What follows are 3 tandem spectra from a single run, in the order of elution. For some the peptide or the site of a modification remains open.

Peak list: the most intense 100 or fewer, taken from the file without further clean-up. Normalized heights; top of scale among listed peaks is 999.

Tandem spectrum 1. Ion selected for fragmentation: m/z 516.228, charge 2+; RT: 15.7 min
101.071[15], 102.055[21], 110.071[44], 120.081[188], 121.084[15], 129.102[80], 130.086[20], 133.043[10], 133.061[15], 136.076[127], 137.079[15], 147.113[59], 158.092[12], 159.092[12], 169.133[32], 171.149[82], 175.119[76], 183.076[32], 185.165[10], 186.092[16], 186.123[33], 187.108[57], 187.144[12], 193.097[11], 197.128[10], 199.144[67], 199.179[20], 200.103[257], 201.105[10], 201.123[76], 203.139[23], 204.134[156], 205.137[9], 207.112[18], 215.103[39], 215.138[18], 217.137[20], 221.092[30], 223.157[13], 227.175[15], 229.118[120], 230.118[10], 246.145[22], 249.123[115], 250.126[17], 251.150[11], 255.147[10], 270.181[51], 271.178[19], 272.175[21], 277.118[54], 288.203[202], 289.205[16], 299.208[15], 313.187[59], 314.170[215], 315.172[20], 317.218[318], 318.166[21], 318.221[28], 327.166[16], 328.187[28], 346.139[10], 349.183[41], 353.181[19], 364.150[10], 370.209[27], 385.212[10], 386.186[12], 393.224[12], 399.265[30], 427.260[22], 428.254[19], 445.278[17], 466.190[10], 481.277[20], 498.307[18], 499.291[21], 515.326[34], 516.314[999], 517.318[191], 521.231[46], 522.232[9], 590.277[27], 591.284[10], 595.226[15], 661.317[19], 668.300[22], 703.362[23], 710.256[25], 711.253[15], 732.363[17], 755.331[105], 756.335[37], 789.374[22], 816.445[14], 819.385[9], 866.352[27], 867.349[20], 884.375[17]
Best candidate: FESFGDSSR, probability 99%
Chemical formula: C44H62N12O17
Matched intensity: 15%
Bond coverage: 6 of 8
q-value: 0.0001
What each peak is: y(1) at 175.119; y(3) at 349.183; y(5) at 521.231; y(6) at 668.300; y(7) at 755.331; y(8) at 884.375; b(2) at 277.118; b(3) at 364.150; y(1)-NH3 at 158.092; b(3)-H2O at 346.139; a(2) at 249.123; imm E at 102.055; imm F at 120.081; imm F M+1 at 121.084; a(2) M+1 at 250.126; y(5) M+1 at 522.232; y(7) M+1 at 756.335

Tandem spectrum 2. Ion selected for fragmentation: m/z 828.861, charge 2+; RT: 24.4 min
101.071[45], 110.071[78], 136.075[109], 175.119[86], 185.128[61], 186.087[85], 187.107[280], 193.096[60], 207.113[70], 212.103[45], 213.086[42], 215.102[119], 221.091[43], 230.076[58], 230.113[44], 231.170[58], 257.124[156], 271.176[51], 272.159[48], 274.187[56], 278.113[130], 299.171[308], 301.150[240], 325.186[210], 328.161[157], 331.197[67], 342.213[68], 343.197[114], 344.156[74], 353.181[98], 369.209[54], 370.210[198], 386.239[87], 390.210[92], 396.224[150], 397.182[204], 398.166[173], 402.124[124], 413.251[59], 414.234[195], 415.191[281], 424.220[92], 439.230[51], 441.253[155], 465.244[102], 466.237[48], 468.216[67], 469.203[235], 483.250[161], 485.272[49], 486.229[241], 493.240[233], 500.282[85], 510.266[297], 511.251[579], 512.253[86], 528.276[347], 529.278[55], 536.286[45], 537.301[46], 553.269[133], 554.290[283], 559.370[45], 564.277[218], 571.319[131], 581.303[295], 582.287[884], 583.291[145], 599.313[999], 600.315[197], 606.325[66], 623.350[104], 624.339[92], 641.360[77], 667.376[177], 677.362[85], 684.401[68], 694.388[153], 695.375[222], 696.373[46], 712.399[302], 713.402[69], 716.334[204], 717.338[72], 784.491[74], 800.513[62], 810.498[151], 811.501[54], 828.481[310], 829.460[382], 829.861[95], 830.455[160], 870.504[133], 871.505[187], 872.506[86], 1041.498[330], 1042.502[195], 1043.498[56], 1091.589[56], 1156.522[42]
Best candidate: DVGDNDPDIYYTNR, probability 90%
Chemical formula: C70H101N19O28
Matched intensity: 11%
Bond coverage: 7 of 13
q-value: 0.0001
What each peak is: y(1) at 175.119; y(3) at 390.210; y(4) at 553.269; y(5) at 716.334; y(8) at 1041.498; y(9) at 1156.522; b(2) at 215.102; a(2) at 187.107; imm Y at 136.075; y(5) M+1 at 717.338; y(8) M+1 at 1042.502; y(8) M+2 at 1043.498

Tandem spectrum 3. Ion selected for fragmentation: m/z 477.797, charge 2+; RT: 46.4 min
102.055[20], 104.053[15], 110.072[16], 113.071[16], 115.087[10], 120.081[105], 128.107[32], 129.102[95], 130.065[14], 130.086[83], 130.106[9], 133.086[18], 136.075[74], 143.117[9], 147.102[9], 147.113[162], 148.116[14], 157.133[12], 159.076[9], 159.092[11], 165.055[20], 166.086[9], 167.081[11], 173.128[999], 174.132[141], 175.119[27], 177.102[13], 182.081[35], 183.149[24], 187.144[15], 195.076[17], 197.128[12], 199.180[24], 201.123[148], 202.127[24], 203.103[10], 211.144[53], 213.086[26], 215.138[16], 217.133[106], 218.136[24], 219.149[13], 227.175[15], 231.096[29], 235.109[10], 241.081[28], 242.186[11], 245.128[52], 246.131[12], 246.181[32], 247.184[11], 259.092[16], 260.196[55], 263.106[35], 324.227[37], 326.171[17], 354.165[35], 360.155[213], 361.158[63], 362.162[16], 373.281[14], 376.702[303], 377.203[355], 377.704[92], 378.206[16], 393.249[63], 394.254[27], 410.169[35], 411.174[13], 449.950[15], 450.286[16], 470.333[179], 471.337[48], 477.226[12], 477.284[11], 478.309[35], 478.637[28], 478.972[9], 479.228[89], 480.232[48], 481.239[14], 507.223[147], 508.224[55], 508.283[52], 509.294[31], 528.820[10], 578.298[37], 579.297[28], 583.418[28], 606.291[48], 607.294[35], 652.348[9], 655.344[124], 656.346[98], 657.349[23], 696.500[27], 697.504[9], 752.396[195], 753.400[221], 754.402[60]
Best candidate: EELLPLLK, probability 45%; else EELLPILK, probability 45%
What each peak is (top candidate): y(1) at 147.113; y(2) at 260.196; y(3) at 373.281; y(4) at 470.333; y(5) at 583.418; y(6) at 696.500; b(2) at 259.092; y(1)-H2O at 129.102; y(1)-NH3 at 130.086; y(2)-H2O at 242.186; b(2)-H2O at 241.081; b(3)-H2O at 354.165; a(1) at 102.055; a(2) at 231.096; y(1)-H2O M+1 at 130.106; y(1) M+1 at 148.116; y(4) M+1 at 471.337; y(6) M+1 at 697.504

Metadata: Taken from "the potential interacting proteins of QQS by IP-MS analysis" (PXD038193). Derived from Arabidopsis thaliana. Sample details: material: anthers; time: flower stage 12-15; genotype: QQS overexpression (35S:QQS-Flag); extract: anti-FLAG immunoprecipitation. Digestion of the proteins employed trypsin. Acquired on LTQ with HCD.